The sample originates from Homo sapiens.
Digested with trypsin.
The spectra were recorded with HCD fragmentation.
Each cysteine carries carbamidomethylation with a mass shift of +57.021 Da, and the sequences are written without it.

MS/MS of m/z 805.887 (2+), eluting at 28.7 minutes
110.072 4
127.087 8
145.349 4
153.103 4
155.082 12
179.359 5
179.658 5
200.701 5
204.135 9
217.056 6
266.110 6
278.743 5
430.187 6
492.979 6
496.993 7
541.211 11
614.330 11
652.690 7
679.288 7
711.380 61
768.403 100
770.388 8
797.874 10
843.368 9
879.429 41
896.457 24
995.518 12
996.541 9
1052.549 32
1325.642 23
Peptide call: GPMGSEGVQGPPGQQGK 0.99
Mods: none; Matched intensity: 77%; Source protein: Collagen alpha-6(IV) chain (COL4A6, Q14031); Precursor neutral mass: 1609.759 Da
Peak identities:
- 768.403: y8
- 711.380: y7
- 879.429: y9-NH3
- 1052.549: y11
- 896.457: y9
- 1325.642: y14
- 155.082: b2
- 995.518: y10
- 614.330: y6
- 541.211: b6-H2O
- 204.135: y2
- 843.368: b9
- 127.087: a2